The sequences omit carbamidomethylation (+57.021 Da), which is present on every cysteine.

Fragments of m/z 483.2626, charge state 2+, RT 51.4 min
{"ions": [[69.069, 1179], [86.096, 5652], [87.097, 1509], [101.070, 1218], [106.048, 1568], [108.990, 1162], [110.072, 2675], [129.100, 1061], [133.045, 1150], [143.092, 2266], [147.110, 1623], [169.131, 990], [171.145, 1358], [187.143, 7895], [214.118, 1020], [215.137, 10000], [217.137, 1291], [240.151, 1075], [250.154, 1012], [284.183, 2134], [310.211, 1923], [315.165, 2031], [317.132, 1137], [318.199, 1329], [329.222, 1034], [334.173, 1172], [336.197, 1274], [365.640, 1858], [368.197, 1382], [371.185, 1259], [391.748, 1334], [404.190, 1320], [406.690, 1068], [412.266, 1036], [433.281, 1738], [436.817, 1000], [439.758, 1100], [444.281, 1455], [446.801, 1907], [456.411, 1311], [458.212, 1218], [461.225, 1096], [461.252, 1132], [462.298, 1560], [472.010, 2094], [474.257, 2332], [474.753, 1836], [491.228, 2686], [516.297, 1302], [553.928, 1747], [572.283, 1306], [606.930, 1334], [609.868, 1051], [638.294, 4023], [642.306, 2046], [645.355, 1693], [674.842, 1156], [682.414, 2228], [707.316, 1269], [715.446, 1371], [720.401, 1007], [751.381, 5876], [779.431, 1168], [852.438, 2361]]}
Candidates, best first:
- LTLFSPCK | 99%
Modified residues: only the fixed ones | Share of listed intensity explained: 39% | Backbone bonds with an ion: 6 of 7 | Measured neutral mass: 964.511 Da
Marked peaks: b2 at 215.137 | a2 at 187.143 | y6 at 751.381 | imm(L/I) at 86.096 | y5 at 638.294 | y4 at 491.228 | y7 at 852.438 | prec-H2O 2+ at 474.257 | b3-H2O at 310.211 | prec-NH3 2+ at 474.753 | y1 at 147.110 | y3 at 404.190

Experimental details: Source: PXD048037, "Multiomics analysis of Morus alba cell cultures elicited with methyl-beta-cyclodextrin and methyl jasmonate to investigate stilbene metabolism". The biological material was derived from Morus alba. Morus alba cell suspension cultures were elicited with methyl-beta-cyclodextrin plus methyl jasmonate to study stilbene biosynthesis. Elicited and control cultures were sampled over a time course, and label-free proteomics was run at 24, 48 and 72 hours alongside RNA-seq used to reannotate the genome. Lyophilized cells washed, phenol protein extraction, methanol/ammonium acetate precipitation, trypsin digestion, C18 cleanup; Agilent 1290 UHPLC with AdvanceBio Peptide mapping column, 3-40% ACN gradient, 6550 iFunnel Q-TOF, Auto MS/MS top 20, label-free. Experimental condition: material: suspension culture cells; extract: total protein, phenol extraction, tryptic digest; treatment: control (unelicited); time: 24 h. Peptides were generated by digestion with trypsin. How were the spectra acquired? On 6550 iFunnel Q-TOF LC/MS, using CID.